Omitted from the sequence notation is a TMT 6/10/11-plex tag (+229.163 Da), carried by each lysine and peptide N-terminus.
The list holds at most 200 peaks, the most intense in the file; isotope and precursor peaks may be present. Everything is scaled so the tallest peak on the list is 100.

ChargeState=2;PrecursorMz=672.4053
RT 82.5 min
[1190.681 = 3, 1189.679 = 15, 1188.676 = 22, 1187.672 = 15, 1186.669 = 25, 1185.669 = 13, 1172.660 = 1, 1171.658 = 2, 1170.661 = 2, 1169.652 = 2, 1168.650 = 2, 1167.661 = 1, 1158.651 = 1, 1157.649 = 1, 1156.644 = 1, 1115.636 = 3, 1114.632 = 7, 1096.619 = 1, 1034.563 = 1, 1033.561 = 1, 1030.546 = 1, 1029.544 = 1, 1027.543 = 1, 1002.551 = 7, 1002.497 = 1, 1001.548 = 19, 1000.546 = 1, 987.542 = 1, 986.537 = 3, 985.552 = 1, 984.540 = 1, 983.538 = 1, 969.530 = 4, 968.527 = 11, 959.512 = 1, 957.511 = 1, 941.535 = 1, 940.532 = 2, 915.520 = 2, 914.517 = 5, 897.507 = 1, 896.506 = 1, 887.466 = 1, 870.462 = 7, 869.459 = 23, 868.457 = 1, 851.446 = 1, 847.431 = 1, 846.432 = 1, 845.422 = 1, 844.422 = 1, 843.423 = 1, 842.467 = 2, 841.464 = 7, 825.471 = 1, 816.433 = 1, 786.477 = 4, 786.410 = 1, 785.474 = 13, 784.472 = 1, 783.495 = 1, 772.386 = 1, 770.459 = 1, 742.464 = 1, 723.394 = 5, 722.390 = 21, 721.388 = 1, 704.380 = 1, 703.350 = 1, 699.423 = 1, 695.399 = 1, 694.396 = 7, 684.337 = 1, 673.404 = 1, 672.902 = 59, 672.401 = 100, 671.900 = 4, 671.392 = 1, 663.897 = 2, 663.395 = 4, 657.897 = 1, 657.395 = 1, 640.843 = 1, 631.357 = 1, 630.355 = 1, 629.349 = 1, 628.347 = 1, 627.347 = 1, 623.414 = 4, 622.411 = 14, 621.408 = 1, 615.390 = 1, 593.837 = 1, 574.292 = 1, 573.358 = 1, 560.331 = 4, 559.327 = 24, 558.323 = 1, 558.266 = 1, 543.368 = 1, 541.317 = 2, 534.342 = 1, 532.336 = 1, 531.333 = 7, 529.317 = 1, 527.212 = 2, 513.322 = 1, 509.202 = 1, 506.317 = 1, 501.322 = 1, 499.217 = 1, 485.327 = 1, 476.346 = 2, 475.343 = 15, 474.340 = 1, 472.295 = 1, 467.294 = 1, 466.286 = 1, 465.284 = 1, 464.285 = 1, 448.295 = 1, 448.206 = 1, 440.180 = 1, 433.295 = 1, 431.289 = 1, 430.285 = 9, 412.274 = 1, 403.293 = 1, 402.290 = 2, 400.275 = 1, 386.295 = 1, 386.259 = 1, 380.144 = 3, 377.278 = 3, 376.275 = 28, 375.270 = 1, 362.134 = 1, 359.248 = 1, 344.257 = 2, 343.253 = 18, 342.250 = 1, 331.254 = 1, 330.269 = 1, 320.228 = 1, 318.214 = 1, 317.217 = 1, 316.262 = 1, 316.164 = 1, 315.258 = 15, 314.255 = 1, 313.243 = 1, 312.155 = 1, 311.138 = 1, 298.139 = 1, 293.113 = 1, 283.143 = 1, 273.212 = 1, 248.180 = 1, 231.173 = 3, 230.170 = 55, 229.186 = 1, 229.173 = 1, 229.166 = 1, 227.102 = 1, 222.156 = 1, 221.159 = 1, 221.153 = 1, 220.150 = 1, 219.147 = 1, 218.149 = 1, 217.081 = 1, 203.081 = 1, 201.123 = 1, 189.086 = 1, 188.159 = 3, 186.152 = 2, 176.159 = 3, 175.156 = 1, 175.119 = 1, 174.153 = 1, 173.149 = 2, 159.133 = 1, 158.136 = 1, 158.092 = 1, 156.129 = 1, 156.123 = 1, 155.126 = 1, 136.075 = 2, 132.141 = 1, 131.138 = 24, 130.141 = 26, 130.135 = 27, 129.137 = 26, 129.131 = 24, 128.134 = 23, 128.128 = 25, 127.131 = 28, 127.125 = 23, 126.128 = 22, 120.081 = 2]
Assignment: LSEYFVK (confidence 0.90)
Calculated monoisotopic mass: 1342.7902 Da; Precursor error: +4.3 ppm; Share of listed intensity explained: 81%; Cleavages seen: 6 of 6; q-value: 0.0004; Protein's organism: Drosophila melanogaster
Explained peaks: 120.081 = imm F; 126.128 = tag reporter; 127.125 = tag reporter; 127.131 = tag reporter; 128.128 = tag reporter; 128.134 = tag reporter; 129.131 = tag reporter; 129.137 = tag reporter; 130.135 = tag reporter; 130.141 = tag reporter; 131.138 = tag reporter; 132.141 = tag reporter iso1; 136.075 = imm Y; 189.086 = SE-CO internal; 217.081 = SE internal; 230.170 = cleaved tag; 231.173 = cleaved tag iso1; 283.143 = YF-CO internal; 293.113 = EY internal; 311.138 = YF internal; 315.258 = a1; 316.262 = a1 iso1; 343.253 = b1; 344.257 = b1 iso1; 359.248 = y1-NH3; 362.134 = SEY-H2O internal; 376.275 = y1; 377.278 = y1 iso1; 380.144 = SEY internal; 402.290 = a2; 403.293 = a2 iso1; 412.274 = b2-H2O; 430.285 = b2; 431.289 = b2 iso1; 440.180 = EYF internal; 475.343 = y2; 476.346 = y2 iso1; 527.212 = SEYF internal; 531.333 = a3; 532.336 = a3 iso1; 541.317 = b3-H2O; 559.327 = b3; 560.331 = b3 iso1; 622.411 = y3; 623.414 = y3 iso1; 663.395 = precursor-H2O++; 663.897 = precursor-H2O++ iso1; 672.401 = precursor++; 672.902 = precursor++ iso1; 673.404 = precursor++ iso2; 694.396 = a4; 695.399 = a4 iso1; 704.380 = b4-H2O; 722.390 = b4; 723.394 = b4 iso1; 785.474 = y4; 786.477 = y4 iso1; 841.464 = a5; 842.467 = a5 iso1; 851.446 = b5-H2O; 869.459 = b5; 870.462 = b5 iso1; 896.506 = y5-H2O; 897.507 = y5-H2O iso1; 914.517 = y5; 915.520 = y5 iso1; 940.532 = a6; 941.535 = a6 iso1; 968.527 = b6; 969.530 = b6 iso1; 983.538 = y6-H2O; 984.540 = y6-H2O iso1; 1001.548 = y6; 1002.551 = y6 iso1

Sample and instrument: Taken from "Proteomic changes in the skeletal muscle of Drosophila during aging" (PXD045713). Sample origin: Drosophila melanogaster. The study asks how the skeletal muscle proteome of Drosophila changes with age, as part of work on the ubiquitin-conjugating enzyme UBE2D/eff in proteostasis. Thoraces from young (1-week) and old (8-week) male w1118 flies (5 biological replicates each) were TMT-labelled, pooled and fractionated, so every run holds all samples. Conditions of this sample: run type: fraction series; strain: w1118; material: thorax (skeletal muscle), male; mixed conditions: age 1 week and 8 weeks; fraction: 5. Digest: trypsin. Acquisition: HCD on Orbitrap Fusion.